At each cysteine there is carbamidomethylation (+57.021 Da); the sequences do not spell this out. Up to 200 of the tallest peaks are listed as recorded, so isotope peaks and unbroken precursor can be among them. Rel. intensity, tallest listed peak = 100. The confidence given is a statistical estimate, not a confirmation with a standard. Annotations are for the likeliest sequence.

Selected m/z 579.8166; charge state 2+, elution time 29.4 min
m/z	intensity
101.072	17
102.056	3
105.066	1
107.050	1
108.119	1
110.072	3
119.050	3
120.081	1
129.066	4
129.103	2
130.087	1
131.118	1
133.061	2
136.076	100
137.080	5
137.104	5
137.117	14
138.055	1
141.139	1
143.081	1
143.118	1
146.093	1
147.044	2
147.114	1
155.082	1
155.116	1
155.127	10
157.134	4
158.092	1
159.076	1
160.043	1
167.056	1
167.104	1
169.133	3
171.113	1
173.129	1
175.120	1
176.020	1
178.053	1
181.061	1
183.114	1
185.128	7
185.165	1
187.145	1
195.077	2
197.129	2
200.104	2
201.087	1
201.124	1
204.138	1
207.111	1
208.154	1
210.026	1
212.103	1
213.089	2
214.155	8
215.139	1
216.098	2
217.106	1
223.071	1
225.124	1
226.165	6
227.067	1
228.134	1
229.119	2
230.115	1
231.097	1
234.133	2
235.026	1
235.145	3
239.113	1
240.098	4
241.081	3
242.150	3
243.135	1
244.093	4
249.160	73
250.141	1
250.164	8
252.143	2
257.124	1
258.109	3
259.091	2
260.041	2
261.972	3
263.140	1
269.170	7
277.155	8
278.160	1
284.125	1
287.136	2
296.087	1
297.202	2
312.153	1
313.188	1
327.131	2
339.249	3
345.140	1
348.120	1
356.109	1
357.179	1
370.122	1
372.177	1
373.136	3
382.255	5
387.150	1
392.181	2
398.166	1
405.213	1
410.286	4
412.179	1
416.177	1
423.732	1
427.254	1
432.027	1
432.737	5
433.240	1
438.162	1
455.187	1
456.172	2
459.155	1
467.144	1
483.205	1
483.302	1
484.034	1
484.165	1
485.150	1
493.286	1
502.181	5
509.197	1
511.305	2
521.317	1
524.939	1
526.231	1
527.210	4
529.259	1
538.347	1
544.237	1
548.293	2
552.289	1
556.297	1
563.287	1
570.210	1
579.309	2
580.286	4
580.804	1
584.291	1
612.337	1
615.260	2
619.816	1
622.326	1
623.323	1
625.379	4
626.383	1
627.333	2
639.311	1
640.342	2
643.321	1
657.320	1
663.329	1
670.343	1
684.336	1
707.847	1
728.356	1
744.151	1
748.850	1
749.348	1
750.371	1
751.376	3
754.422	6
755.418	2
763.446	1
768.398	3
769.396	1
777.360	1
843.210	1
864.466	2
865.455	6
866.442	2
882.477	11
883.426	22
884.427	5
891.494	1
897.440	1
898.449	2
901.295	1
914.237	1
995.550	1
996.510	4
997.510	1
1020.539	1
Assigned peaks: 155.13 -> y1 +K[+8.0142] | 226.17 -> y2 +A | 339.25 -> y3 +L | 410.29 -> y4 +A | 538.35 -> y5 +Q | 625.38 -> y6 +S | 754.42 -> y7 +E | 882.48 -> y8 +Q | 277.16 -> b2 +YI | 405.21 -> b3 +Q | 137.12 -> y1-H2O | 208.15 -> y2-H2O | 521.32 -> y5-NH3 | 864.47 -> y8-H2O | 865.46 -> y8-NH3 | 432.74 -> y8-H2O++ | 249.16 -> a2 | 157.13 -> int AL-CO | 185.13 -> int AL | 200.10 -> int QA | 214.16 -> int IQ-CO | 216.10 -> int SQ | 230.12 -> int QE-CO | 240.10 -> int QE-H2O | 242.15 -> int IQ | 258.11 -> int QE | 287.14 -> int SQA | 313.19 -> int QAL | 327.13 -> int QES-H2O | 345.14 -> int QES | 416.18 -> int ESQA | 101.07 -> Q immonium | 102.06 -> E immonium | 136.08 -> Y immonium | 137.08 -> Y immonium isotope | 250.16 -> a2 isotope | 278.16 -> b2 isotope | 433.24 -> y8-H2O++ isotope | 626.38 -> y6 isotope
Assignment: YIQESQALAK[+8.0142] [99%]
Modified residues: a heavy SILAC label on K10
Formula: C45[13C]6H83N11[15N]2O17
Backbone bonds with an ion: 8 of 9
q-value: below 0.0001
Source protein: Alpha-fetoprotein (AFP, P02771)
Position in protein: 404-413

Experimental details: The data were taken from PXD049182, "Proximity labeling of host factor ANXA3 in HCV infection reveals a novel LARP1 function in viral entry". Recorded for this sample: organism: Homo sapiens; hepatitis C virus; strain: Huh7.5; material: cell lysate streptavidin pull-down; extract: biotinylated proteins, streptavidin enrichment, in-gel trypsin digest. The proteins were cleaved with trypsin. Mass spectrometer Q Exactive, fragmentation HCD.